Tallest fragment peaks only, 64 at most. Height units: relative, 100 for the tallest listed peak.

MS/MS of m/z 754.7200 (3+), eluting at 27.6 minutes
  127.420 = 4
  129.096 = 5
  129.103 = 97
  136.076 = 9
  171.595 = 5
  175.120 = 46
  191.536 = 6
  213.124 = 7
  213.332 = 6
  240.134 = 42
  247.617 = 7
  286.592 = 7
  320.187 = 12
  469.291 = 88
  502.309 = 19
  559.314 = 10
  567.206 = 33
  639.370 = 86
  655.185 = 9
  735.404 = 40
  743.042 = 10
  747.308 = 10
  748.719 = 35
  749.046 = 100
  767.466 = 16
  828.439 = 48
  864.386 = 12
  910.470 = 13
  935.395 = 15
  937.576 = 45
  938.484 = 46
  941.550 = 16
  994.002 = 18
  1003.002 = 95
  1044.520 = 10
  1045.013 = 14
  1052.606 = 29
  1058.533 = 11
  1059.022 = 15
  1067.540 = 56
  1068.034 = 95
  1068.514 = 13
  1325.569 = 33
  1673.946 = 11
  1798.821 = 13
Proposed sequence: KEEGYGEAAQFDGLKHQAKR (99%)
PTMs: none; Precursor mass error: +8.5 ppm; From protein: Protein-arginine deiminase type-1 (PADI1, Q9ULC6); Precursor neutral mass: 2261.138 Da; Stretches of unproven order: G4-Y5, G6-E7, Q10-F11, G13-L14, Q17-K19
Peak labels:
m/z 175.120: y1
m/z 502.309: y4
m/z 639.370: y5
m/z 320.187: y5++
m/z 767.466: y6
m/z 937.576: y8
m/z 469.291: y8++
m/z 1052.606: y9
m/z 735.404: y13++
m/z 828.439: y15++
m/z 938.484: y17++
m/z 1003.002: y18++
m/z 1067.540: y19++
m/z 864.386: b8
m/z 935.395: b9
m/z 1325.569: b12
m/z 1044.520: b19++
m/z 994.002: y18-H2O++
m/z 1058.533: y19-H2O++
m/z 1059.022: y19-NH3++
m/z 240.134: b2-H2O
m/z 748.719: p-H2O+++
m/z 749.046: p-NH3+++
m/z 136.076: imm. Y
m/z 1045.013: b19++ iso1
m/z 1068.034: y19++ iso1

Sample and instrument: Material from Homo sapiens was analysed. The proteins had been digested by trypsin. Fragment ions were generated by HCD.